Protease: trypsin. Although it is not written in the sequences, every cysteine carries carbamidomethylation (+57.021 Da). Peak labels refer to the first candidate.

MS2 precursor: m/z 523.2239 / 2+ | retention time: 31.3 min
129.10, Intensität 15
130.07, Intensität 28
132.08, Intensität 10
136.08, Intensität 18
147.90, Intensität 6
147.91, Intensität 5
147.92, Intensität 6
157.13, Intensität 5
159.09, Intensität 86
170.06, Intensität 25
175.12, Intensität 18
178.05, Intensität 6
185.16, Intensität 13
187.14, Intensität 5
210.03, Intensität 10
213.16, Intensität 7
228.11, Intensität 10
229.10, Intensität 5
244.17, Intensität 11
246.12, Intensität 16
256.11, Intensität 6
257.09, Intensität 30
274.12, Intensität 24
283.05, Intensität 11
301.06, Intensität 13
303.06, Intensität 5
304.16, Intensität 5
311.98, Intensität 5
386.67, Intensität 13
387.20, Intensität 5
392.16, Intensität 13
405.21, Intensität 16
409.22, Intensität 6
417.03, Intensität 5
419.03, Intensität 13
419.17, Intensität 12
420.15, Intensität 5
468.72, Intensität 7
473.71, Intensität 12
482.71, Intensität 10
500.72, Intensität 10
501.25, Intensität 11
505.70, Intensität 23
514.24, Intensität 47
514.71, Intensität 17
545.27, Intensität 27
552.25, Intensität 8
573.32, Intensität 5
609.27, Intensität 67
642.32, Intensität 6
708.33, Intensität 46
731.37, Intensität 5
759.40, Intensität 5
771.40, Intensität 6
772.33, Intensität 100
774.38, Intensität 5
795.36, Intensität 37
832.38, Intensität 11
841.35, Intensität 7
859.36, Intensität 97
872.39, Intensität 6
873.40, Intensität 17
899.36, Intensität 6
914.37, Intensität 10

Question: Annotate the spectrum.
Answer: 175.12 (y1+), 304.16 (y2+), 405.21 (y3+), 552.25 (y4+), 609.27 (y5+), 772.33 (y6+), 386.67 (y6++), 859.36 (y7+), 274.12 (b2+), 387.20 (y3-H2O+), 545.27 (y5-CH4SO+), 708.33 (y6-CH4SO+), 795.36 (y7-CH4SO+), 841.35 (y7-H2O+), 256.11 (b2-H2O+), 419.17 (b3-H2O+), 246.12 (a2+), 514.71 (parent-NH3++), 136.08 (imm(Y)), 159.09 (imm(W))

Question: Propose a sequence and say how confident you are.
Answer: WSYGM[Oxidation]TER
Conf.: 0.99

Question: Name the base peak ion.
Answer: Peak at m/z 772.33, assigned y6+: the last 6 residues (YGMTER), charge 1+.

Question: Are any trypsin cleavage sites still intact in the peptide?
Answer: It has none.